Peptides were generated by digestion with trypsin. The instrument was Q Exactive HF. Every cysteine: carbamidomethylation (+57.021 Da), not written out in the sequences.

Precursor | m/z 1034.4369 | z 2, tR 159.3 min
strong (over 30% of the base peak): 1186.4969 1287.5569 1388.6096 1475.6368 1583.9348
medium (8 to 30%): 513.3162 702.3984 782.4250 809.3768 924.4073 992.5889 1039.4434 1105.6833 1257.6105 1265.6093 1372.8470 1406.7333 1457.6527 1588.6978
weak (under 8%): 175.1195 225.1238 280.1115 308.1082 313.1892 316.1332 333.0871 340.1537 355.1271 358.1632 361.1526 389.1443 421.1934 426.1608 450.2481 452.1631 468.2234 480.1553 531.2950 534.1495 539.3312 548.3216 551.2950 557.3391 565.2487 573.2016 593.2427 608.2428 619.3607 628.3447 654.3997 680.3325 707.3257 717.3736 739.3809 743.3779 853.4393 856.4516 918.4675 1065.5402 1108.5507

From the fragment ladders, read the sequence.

Neutral precursor mass: 2066.859 Da, from m/z 1034.4369 at charge 2+.

Stepping through the y ions from the C-terminus, beginning from water plus a proton (19.018):
y1 175.1195: +156.1017 = R
y3 450.2481: +275.1286 = tentatively F + Q, or K + M(+15.99), order unknown
y4 551.2950: +101.0469 = T
y5 680.3325: +129.0375 = E
y6 809.3768: +129.0443 = E
y7 924.4073: +115.0305 = D
y8 1039.4434: +115.0361 = D
y9 1186.4969: +147.0535 = F
y10 1287.5569: +101.0600 = T
y11 1388.6096: +101.0527 = T
y12 1475.6368: +87.0272 = S
Taking the last y ion from MH+ leaves 592.23 = a gap that this step does not resolve

b-ion ladder, read starting at the N-terminus, from a single proton (1.007):
b? 333.0871: +332.0798 = a gap that this step does not resolve
b? 480.1553: +147.0682 = F
b? 593.2427: +113.0874 = L/I

These singly charged ions give only part of the sequence: [gap 332.0798]FLSTTFDDEET[gap 275.1286]R. Any L could be I.

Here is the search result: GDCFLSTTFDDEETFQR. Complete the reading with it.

Gap 332.0798 -> GDC(+57.02) (332.079)
Gap 275.1286 -> FQ (275.127)
The whole peptide comes to 2066.853 Da, against 2066.859 measured.

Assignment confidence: 99%
Assignments:
y1 175.1195
CF-28 internal 280.1115
CF internal 308.1082
b3 333.0871
CFL internal 421.1934
y3 450.2481
a4 452.1631
b4 480.1553
y4 551.2950
a5 565.2487
b5 593.2427
y5 680.3325
y6 809.3768
y7 924.4073
y8 1039.4434
y9 1186.4969
y10 1287.5569
y11 1388.6096
y12 1475.6368
y13 1588.6978